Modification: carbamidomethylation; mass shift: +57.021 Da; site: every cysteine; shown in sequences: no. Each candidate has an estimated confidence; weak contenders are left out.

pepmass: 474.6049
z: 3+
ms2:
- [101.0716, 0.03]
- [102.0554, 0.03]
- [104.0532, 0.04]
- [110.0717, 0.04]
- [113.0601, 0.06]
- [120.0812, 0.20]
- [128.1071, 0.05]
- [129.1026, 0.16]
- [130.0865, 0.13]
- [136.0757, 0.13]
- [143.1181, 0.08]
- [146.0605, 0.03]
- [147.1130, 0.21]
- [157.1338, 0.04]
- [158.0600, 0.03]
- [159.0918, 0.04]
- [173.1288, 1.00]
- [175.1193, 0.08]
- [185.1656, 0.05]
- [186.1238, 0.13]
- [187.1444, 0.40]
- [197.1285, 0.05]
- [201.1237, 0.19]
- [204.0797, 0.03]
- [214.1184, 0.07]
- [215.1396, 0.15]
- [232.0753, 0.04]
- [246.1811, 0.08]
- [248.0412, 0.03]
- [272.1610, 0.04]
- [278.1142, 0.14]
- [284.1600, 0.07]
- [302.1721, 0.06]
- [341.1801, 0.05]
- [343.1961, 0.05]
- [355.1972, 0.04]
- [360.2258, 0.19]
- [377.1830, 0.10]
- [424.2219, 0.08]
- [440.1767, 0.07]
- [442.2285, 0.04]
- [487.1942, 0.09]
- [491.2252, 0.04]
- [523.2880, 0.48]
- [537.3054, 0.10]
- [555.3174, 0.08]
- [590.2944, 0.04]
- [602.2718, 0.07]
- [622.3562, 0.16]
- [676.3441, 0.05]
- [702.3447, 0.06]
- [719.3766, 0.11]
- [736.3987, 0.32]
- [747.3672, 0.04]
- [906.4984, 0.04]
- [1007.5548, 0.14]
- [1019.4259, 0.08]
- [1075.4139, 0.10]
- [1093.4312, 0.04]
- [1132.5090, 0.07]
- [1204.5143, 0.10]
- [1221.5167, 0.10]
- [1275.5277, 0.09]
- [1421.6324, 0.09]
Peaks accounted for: 129.1026 y1-H2O, 130.0865 y1-NH3, 136.0757 immonium Y, 147.1130 y1, 173.1288 a2, 186.1238 int. NV-CO, 187.1444 int. IT-CO, 197.1285 int. IT-H2O, 201.1237 b2, 214.1184 int. NV, 215.1396 int. IT, 246.1811 y2, 272.1610 int. LTG, 278.1142 int. YN, 284.1600 b3-H2O, 302.1721 b3, 343.1961 y3-NH3, 360.2258 y3, 377.1830 int. NVY, 491.2252 int. NVYN, 523.2880 y4, 555.3174 b6-H2O, 622.3562 y5, 719.3766 y6-NH3, 736.3987 y6, 906.4984 y8, 1007.5548 y9
Match: SITLTGINVYNVK [confident]
Mods: none
Formula: C64H108N16O20
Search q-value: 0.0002
Protein: ATP-dependent 6-phosphofructokinase (pfk, O15648)
Species: Trypanosoma brucei
Neutral mass: 1420.793 Da
Order taken from the database: S1-I2, G6-I7

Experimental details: Origin (species): Trypanosoma brucei. The sample: material: cells; time: bloodstream form. Enzyme: trypsin. The instrument used was Q Exactive. Fragments with a clear isotope pattern were recalculated as singly charged ions.